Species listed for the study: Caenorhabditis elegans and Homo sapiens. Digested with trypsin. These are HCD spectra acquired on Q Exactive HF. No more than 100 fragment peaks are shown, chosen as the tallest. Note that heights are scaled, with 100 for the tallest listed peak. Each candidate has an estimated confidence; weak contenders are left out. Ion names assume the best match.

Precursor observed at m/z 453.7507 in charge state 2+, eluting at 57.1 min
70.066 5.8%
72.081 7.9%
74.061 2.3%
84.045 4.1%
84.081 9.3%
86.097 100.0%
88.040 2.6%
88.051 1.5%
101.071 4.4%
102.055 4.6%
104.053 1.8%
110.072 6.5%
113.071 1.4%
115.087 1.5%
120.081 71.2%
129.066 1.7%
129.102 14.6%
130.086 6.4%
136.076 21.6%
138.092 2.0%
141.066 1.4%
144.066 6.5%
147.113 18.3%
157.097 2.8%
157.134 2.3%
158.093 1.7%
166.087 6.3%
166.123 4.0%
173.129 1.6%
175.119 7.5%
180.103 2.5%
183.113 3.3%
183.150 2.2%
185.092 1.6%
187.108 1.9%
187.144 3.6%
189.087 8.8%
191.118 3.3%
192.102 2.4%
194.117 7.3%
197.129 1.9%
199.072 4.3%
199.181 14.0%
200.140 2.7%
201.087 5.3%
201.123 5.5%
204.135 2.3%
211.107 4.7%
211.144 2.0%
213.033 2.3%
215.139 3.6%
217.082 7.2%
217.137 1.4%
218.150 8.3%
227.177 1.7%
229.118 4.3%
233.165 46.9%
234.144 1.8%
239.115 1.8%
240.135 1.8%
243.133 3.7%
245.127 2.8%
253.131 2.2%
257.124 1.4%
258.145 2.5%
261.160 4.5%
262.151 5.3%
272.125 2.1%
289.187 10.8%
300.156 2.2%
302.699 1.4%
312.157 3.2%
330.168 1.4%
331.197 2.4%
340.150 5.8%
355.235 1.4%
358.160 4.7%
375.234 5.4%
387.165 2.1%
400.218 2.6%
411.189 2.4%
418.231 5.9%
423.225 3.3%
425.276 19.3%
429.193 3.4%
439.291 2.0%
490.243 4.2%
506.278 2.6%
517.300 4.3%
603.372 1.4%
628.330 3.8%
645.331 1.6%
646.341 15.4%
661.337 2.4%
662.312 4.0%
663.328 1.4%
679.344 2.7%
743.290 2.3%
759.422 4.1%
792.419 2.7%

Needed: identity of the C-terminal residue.
Lysine [K].

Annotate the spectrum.
147.113 y1+ +K
218.150 y2+ +A
289.187 y3+ +A
418.231 y4+ +E
517.300 y5+ +V
646.341 y6+ +E
759.422 y7+ +I
261.160 b2+ +FI
129.102 y1-H2O+
130.086 y1-NH3+
200.140 y2-H2O+
201.123 y2-NH3+
400.218 y4-H2O+
628.330 y6-H2O+
233.165 a2+
201.087 int EA
211.107 int EV-H2O
215.139 int IE-CO
229.118 int EV
243.133 int IE
272.125 int EAA
300.156 int VEA
340.150 int EVE-H2O
358.160 int EVE
72.081 imm V
84.045 imm E-H2O
84.081 imm K-NH3
86.097 imm L/I
102.055 imm E
120.081 imm F

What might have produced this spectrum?
FIEVEAAK
Certainty: 0.99
Competing matches: nothing close

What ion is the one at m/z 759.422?
The peak at m/z 759.422 is the ion y7+, which here means the last 7 residues (IEVEAAK), charge 1+.

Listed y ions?
y1, y2, y3, y4, y5, y6 and y7.

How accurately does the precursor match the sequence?
The m/z should be 453.7502 in theory, so the error is +1.1 ppm.

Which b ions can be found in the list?
b2.